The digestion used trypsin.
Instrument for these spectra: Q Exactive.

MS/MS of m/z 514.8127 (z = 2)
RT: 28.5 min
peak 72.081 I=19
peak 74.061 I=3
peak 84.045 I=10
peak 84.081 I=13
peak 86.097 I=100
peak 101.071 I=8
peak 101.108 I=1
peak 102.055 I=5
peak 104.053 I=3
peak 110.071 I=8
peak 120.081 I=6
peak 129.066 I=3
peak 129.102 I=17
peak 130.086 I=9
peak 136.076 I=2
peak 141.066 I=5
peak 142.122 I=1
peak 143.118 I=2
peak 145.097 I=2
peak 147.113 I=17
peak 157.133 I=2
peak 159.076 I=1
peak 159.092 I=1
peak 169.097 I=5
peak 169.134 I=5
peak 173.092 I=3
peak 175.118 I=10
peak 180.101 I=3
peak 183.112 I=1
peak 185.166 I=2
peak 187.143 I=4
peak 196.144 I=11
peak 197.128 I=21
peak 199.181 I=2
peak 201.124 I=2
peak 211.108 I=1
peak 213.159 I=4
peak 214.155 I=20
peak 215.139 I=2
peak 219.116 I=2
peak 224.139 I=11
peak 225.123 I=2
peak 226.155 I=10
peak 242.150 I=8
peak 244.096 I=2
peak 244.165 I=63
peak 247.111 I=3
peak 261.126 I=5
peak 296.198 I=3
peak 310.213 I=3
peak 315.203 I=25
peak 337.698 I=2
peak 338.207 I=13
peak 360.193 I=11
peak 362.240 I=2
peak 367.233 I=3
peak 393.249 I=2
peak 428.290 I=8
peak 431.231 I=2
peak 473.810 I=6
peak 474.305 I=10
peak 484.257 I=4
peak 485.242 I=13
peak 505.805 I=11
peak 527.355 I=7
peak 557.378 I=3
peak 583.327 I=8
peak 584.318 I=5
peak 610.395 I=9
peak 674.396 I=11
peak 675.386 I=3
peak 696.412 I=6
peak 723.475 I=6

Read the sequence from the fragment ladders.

The precursor appears at m/z 514.8127 with charge 2+; its neutral mass is 1027.611 Da.

y series (read from the C-terminus; start 19.018, water plus a proton):
y1 147.113: +128.095 = K
y2 244.165: +97.052 = P
y3 315.203: +71.038 = A
y4 428.290: +113.087 = L/I
y5 527.355: +99.065 = V
y6 674.396: +147.041 = M(+15.99)
Remaining mass between the last y ion and MH+: 354.22 = an unassigned stretch

So far the sequence reads [354.22 Da]M[+15.9949]VLAPK, with masses in place of the unread parts. L = Leu or Ile.

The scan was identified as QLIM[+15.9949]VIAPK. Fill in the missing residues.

QLI weighs 354.227, for the gap of 354.22.
The whole peptide comes to 1027.610 Da, against 1027.611 measured.

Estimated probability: 99%
Labelled peaks: immonium V 72.081; immonium Q-NH3 84.045; immonium K-NH3 84.081; immonium L/I 86.097; a1 101.071; immonium K 101.108; immonium M 104.053; y1-H2O 129.102; y1-NH3 130.086; y1 147.113; int. AP 169.097; int. VI-CO 185.166; int. VI 213.159; a2 214.155; int. M[+15.9949]V-CO 219.116; b2-H2O 224.139; b2-NH3 225.123; y2-H2O 226.155; b2 242.150; y2 244.165; int. M[+15.9949]V 247.111; int. IM[+15.9949] 261.126; y3 315.203; y6 2+ 337.698; b3-NH3 338.207; int. IM[+15.9949]V 360.193; y4 428.290; int. M[+15.9949]VIA 431.231; b4-H2O 484.257; b4-NH3 485.242; p-H2O 2+ 505.805; y5 527.355; b5-H2O 583.327; y6-CH4SO 610.395; y6 674.396; b6-H2O 696.412; y7-CH4SO 723.475